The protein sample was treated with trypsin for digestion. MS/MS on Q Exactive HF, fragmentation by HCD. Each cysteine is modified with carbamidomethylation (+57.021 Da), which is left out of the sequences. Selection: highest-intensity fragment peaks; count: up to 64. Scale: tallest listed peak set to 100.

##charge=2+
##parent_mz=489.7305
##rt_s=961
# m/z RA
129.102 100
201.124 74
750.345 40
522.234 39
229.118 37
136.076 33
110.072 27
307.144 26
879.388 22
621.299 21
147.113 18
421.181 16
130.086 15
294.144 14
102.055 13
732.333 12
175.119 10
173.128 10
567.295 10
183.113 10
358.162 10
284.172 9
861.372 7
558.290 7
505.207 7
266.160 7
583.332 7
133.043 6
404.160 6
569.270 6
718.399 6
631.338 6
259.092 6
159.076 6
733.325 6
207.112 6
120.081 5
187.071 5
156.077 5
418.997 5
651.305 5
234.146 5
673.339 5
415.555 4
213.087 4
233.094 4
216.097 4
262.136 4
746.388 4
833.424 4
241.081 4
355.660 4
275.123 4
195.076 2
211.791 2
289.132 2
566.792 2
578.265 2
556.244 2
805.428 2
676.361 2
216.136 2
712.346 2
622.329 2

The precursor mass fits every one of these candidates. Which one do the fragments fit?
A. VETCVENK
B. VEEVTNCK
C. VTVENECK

Best fit: B

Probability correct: 99%
Ion assignments:
102.055  immonium E
129.102  y1-H2O
130.086  y1-NH3
133.043  immonium C(cam)
147.113  y1
201.124  a2
216.097  int TN
229.118  b2
241.081  int EE-H2O
259.092  int EE
289.132  y2-H2O
307.144  y2
358.162  b3
404.160  y3-NH3
505.207  y4-NH3
522.234  y4
621.299  y5
732.333  y6-H2O
733.325  y6-NH3
750.345  y6
861.372  y7-H2O
879.388  y7